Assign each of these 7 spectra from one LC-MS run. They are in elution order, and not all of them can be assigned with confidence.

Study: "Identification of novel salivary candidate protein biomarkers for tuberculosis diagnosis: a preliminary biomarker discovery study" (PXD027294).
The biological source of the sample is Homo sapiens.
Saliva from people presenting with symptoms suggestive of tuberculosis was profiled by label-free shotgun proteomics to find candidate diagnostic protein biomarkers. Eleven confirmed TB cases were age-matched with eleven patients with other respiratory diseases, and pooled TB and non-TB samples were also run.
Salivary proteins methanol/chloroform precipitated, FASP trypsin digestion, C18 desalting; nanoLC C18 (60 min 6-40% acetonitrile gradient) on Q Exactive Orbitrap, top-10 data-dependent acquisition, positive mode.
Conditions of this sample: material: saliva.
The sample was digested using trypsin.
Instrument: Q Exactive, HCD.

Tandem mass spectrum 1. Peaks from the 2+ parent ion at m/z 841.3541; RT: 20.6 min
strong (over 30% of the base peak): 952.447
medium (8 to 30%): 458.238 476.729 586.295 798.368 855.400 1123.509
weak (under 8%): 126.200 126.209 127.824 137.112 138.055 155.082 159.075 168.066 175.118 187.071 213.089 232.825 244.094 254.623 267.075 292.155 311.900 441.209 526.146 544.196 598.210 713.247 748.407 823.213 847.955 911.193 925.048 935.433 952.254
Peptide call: GEAGDEGNPGPDGAPGER
Conf.: fairly confident, 90%
Peak assignments: 155.082 = PG internal | 159.075 = a2 | 175.118 = y1 | 187.071 = b2 | 213.089 = PD internal | 244.094 = AGD internal | 441.209 = y4-NH3 | 458.238 = y4 | 476.729 = y10++ | 586.295 = y6 | 598.210 = b7-H2O | 713.247 = b8-NH3 | 798.368 = y8 | 855.400 = y9 | 935.433 = y10-NH3 | 952.447 = y10 | 1123.509 = y12

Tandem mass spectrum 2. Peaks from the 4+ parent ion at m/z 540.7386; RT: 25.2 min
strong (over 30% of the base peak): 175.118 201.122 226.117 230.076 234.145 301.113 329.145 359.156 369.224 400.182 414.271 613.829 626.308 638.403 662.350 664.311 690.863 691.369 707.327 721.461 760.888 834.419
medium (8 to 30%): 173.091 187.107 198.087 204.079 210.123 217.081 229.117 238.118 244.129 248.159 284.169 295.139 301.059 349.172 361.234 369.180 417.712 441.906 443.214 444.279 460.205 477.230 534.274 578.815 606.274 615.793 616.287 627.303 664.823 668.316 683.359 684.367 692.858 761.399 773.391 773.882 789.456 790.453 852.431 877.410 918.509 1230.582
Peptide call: no reliable match

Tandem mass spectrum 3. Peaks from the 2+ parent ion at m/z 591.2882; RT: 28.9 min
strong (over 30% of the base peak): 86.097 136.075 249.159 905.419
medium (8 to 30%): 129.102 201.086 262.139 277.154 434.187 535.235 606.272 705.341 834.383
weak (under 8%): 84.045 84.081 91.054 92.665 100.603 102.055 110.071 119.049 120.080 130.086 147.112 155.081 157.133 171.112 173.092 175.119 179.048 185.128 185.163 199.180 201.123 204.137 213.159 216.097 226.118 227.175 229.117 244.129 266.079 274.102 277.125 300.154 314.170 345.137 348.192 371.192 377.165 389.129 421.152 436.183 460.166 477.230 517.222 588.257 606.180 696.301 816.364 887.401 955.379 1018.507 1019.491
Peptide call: YLAEVATGDDK
Conf.: confident, 99%
Peak assignments: 84.045 = immonium E-H2O | 84.081 = immonium K-NH3 | 86.097 = immonium L/I | 102.055 = immonium E | 129.102 = y1-H2O | 130.086 = y1-NH3 | 136.075 = immonium Y | 147.112 = y1 | 155.081 = AT-H2O internal | 157.133 = LA-CO internal | 171.112 = VA internal | 173.092 = AT internal | 185.128 = LA internal | 201.086 = AE internal | 201.123 = EV-CO internal | 229.117 = EV internal | 244.129 = y2-H2O | 249.159 = a2 | 262.139 = y2 | 274.102 = TGD internal | 277.154 = b2 | 300.154 = AEV internal | 314.170 = LAE internal | 345.137 = ATGD internal | 348.192 = b3 | 371.192 = AEVA internal | 377.165 = y3 | 389.129 = TGDD internal | 434.187 = y4 | 477.230 = b4 | 517.222 = y5-H2O | 535.235 = y5 | 588.257 = y6-H2O | 606.272 = y6 | 705.341 = y7 | 816.364 = y8-H2O | 834.383 = y8 | 887.401 = y9-H2O | 905.419 = y9 | 1018.507 = y10

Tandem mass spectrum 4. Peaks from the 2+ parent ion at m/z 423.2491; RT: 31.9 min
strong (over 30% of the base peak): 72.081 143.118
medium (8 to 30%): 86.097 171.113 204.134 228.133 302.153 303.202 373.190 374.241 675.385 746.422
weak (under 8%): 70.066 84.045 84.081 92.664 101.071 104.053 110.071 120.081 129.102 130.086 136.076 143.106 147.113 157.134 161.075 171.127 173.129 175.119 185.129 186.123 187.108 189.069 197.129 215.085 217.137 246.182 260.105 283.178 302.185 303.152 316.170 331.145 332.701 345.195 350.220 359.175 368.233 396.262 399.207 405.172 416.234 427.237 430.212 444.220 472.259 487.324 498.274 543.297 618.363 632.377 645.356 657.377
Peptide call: VAGMLAVGK
Conf.: confident, 99%
Peak assignments: 72.081 = immonium V | 84.081 = immonium K-NH3 | 86.097 = immonium L/I | 104.053 = immonium M | 129.102 = y1-H2O | 130.086 = y1-NH3 | 143.118 = a2 | 147.113 = y1 | 157.134 = LA-CO internal | 161.075 = GM-CO internal | 171.113 = b2 | 185.129 = LA internal | 186.123 = y2-H2O | 187.108 = y2-NH3 | 189.069 = GM internal | 204.134 = y2 | 228.133 = b3 | 260.105 = AGM internal | 302.153 = GML internal | 303.202 = y3 | 316.170 = MLA internal | 359.175 = b4 | 373.190 = AGML internal | 374.241 = y4 | 472.259 = b5 | 487.324 = y5 | 543.297 = b6 | 618.363 = y6 | 675.385 = y7 | 746.422 = y8

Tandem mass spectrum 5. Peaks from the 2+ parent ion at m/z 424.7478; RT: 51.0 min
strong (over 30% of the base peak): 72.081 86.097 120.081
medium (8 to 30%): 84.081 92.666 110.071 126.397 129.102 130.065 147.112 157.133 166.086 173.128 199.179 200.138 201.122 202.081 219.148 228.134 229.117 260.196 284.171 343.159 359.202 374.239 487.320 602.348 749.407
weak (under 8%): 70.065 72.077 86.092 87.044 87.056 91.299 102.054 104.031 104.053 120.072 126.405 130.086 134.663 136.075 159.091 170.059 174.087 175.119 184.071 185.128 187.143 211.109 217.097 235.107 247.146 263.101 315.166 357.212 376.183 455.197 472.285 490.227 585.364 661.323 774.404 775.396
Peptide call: VFDINLK
Conf.: confident, 99%
Peak assignments: 72.081 = immonium V | 84.081 = immonium K-NH3 | 86.097 = immonium L/I | 87.056 = immonium N | 120.081 = immonium F | 129.102 = y1-H2O | 130.086 = y1-NH3 | 147.112 = y1 | 200.138 = IN-CO internal | 201.122 = DI-CO internal | 219.148 = a2 | 228.134 = IN internal | 229.117 = DI internal | 235.107 = FD-CO internal | 247.146 = b2 | 260.196 = y2 | 263.101 = FD internal | 343.159 = DIN internal | 357.212 = y3-NH3 | 374.239 = y3 | 376.183 = FDI internal | 487.320 = y4 | 490.227 = FDIN internal | 602.348 = y5 | 749.407 = y6

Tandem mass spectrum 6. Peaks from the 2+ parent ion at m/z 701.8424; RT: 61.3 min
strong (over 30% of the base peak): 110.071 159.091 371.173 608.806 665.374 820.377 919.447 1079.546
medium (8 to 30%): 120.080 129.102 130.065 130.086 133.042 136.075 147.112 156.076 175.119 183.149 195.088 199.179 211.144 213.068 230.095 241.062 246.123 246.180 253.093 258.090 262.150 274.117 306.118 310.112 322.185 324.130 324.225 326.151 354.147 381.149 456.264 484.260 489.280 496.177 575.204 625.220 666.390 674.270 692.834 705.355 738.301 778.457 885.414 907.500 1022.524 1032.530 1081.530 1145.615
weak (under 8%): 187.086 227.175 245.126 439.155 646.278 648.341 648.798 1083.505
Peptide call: ADHGDELPFVFR
Conf.: confident, 99%
Peak assignments: 110.071 = immonium H | 120.080 = immonium F | 175.119 = y1 | 183.149 = LP-CO internal | 195.088 = HG internal | 211.144 = LP internal | 245.126 = PF internal | 253.093 = DH internal | 306.118 = b3-H2O | 310.112 = DHG internal | 322.185 = y2 | 324.130 = b3 | 381.149 = b4 | 439.155 = HGDE internal | 496.177 = b5 | 608.806 = y10++ | 625.220 = b6 | 648.341 = y5-NH3 | 665.374 = y5 | 692.834 = precursor-H2O++ | 738.301 = b7 | 778.457 = y6 | 907.500 = y7 | 1022.524 = y8 | 1079.546 = y9
Probable co-eluting peptide: C[+57.0215]PLLVDSEGWVK/2 at m/z 701.86, with 147.112 = y1 | 246.180 = y2 | 258.090 = b2 | 371.173 = b3 | 484.260 = b4 | 489.280 = y4 | 705.355 = y6 | 820.377 = y7 | 919.447 = y8 | 1032.530 = y9 | 1145.615 = y10

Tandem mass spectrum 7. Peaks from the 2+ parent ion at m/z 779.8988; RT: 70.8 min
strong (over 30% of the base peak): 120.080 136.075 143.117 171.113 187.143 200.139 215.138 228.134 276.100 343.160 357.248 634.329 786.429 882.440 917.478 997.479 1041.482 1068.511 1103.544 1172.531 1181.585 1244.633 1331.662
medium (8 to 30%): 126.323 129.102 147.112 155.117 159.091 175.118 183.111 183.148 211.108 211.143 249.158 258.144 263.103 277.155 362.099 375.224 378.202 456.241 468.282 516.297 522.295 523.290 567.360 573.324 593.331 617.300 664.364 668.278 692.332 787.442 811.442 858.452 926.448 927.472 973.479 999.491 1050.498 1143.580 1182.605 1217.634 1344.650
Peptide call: TLYLADTFPTNFR
Conf.: confident, 99%
Peak assignments: 120.080 = immonium F | 136.075 = immonium Y | 175.118 = y1 | 187.143 = a2 | 215.138 = b2 | 378.202 = b3 | 617.300 = y5-NH3 | 634.329 = y5 | 882.440 = y7 | 997.479 = y8 | 1050.498 = y9-H2O | 1068.511 = y9 | 1181.585 = y10 | 1344.650 = y11
Probable co-eluting peptide: TTLTGLDVQDMLPR/2 at m/z 780.41, with 516.297 = y4 | 858.452 = y7 | 973.479 = y8 | 1143.580 = y10 | 1244.633 = y11